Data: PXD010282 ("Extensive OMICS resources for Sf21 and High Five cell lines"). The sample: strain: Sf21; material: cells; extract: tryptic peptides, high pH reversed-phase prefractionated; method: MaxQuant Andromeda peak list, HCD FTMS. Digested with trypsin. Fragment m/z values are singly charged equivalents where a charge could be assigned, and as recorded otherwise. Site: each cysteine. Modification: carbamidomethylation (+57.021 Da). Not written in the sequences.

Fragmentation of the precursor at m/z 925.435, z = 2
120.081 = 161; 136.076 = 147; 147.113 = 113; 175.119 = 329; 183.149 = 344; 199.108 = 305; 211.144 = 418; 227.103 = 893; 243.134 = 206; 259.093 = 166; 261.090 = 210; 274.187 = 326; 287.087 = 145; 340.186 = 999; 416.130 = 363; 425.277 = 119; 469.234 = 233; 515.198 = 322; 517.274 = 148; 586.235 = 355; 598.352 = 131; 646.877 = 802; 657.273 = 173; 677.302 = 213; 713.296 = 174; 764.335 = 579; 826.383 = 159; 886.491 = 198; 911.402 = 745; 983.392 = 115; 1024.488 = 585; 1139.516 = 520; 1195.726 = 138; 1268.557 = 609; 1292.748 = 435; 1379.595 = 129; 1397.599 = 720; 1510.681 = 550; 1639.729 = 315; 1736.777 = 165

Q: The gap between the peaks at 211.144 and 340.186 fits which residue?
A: The observed gap, 129.042, agrees with the residue mass of glutamate (E), 129.043.

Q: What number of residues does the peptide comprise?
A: It contains 16 residues.

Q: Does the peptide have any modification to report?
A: No.

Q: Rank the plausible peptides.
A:
- LPELEEDLFSCGGEVR	0.99

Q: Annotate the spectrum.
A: immonium F (120.081) | y1 (175.119) | a2 (183.149) | internal PE-28 (199.108) | b2 (211.144) | internal PE (227.103) | internal EL (243.134) | internal EE (259.093) | y2 (274.187) | b3 (340.186) | y5 (517.274) | y6 (677.302) | internal PELEED (713.296) | y7 (764.335) | b7 (826.383) | y8 (911.402) | y9 (1024.488) | y10 (1139.516) | y11 (1268.557) | y12-18 (1379.595) | y12 (1397.599) | y13 (1510.681) | y14 (1639.729) | y15 (1736.777)